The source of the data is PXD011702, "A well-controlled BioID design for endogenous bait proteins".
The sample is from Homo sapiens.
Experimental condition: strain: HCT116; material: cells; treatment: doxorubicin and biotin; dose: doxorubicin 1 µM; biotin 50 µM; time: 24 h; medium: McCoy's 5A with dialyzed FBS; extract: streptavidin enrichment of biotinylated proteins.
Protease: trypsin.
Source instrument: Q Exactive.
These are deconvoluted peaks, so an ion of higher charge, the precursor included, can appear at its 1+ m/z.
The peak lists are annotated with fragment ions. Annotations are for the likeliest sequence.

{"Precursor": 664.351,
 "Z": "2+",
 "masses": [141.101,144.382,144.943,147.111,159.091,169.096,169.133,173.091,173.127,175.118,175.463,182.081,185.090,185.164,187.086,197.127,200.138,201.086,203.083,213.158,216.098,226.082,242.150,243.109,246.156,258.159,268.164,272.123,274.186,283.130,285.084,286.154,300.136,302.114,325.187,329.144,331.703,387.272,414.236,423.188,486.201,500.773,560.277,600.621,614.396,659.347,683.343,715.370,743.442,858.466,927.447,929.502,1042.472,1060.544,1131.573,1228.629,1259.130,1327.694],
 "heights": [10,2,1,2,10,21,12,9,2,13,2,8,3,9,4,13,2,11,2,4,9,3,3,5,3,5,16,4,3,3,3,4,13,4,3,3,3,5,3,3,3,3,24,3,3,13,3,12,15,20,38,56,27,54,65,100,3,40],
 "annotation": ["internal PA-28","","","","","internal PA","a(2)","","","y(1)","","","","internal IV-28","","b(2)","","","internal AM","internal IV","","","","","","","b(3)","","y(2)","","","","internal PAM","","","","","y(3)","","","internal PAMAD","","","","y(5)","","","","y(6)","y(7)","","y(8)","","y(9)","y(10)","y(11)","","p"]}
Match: VPAMADENIIVR, 0.90
Elemental formula: C57H98N16O18S; Theoretical neutral mass: 1326.6966 Da; Matched intensity: 66%; Backbone bonds with an ion: 10 of 11; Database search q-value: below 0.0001; Protein: Methylcrotonoyl-CoA carboxylase beta chain, mitochondrial (MCCC2, Q9HCC0); Organism: Homo sapiens; Precursor neutral mass: 1326.687 Da; Cleavage: one end was not made by the enzyme